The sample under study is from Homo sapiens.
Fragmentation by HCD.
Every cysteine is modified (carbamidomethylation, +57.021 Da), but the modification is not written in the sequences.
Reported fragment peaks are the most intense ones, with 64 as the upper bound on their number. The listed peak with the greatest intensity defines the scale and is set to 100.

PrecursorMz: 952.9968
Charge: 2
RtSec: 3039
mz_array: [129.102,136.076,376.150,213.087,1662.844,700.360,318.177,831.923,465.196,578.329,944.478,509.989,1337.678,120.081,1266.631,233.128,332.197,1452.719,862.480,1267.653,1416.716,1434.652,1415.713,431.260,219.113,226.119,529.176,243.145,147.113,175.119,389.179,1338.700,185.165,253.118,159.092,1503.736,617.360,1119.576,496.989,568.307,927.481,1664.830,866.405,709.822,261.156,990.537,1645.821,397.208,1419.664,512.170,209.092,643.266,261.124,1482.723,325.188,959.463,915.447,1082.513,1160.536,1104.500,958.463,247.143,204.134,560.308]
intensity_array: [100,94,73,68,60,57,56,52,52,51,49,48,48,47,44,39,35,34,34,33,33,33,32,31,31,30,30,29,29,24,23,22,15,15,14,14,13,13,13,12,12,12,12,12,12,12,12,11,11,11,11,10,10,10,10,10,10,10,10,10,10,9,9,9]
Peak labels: 147.113 y1+, 261.156 y2+, 318.177 y3+, 431.260 y4+, 578.329 y5+, 862.480 y8+, 990.537 y9+, 1119.576 y10+, 1266.631 y11+, 1337.678 y12+, 1452.719 y13+, 1662.844 y15+, 831.923 y15++, 243.145 b2+, 568.307 b5+, 915.447 b8+, 129.102 y1-H2O+, 1645.821 y15-NH3+, 226.119 b2-NH3+, 1082.513 b10-H2O+, 944.478 prec-NH3++, 325.188 internal NPL, 397.208 internal PLDA, 120.081 F immonium
Putative IDs:
- KNPLDAFEQGQVFLGNK	firm
Precursor error: -0.1 ppm; Protein match: Arf-GAP with dual PH domain-containing protein 2 (ADAP2, Q9NPF8); Measured neutral mass: 1903.979 Da; Order not shown by the fragments: K1-N2, P3-L4, G10-V12